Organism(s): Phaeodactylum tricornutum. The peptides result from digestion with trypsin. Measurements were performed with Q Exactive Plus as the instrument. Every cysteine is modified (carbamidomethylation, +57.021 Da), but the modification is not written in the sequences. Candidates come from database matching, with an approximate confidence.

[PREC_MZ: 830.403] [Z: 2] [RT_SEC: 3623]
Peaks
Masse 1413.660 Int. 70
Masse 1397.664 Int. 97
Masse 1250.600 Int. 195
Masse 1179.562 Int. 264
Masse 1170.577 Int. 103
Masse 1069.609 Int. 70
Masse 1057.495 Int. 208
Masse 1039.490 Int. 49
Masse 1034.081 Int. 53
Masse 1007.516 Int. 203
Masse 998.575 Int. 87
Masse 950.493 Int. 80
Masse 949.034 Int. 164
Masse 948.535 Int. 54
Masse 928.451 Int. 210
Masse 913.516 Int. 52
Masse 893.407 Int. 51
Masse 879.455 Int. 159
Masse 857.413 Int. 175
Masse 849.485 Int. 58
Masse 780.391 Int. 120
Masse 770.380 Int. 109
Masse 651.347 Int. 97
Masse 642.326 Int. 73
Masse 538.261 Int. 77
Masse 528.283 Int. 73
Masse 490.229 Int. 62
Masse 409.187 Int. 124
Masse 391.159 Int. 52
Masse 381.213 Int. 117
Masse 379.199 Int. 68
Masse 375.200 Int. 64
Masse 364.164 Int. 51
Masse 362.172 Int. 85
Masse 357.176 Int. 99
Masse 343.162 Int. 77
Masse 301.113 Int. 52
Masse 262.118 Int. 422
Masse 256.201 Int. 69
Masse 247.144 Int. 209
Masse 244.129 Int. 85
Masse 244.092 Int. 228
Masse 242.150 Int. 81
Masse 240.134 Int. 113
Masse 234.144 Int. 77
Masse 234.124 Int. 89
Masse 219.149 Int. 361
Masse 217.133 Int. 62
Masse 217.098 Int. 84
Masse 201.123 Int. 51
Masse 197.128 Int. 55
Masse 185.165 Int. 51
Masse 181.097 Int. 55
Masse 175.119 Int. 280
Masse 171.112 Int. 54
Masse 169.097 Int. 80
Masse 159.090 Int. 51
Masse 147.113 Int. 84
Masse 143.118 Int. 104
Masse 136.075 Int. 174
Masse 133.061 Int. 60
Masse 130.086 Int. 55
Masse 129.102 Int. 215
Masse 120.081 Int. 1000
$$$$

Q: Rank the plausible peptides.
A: FVDQLEASGANFFSK
How sure: confident

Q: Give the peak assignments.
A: 120.081 (immonium F); 129.102 (y1-H2O); 130.086 (y1-NH3); 147.113 (y1); 219.149 (a2); 234.144 (y2); 247.144 (b2); 343.162 (int. VDQ); 357.176 (int. DQL); 362.172 (b3); 381.213 (y3); 409.187 (int. NFF); 490.229 (b4); 528.283 (y4); 642.326 (y5); 770.380 (y7); 857.413 (y8); 928.451 (y9); 1039.490 (y10-H2O); 1057.495 (y10); 1170.577 (y11); 1413.660 (y13)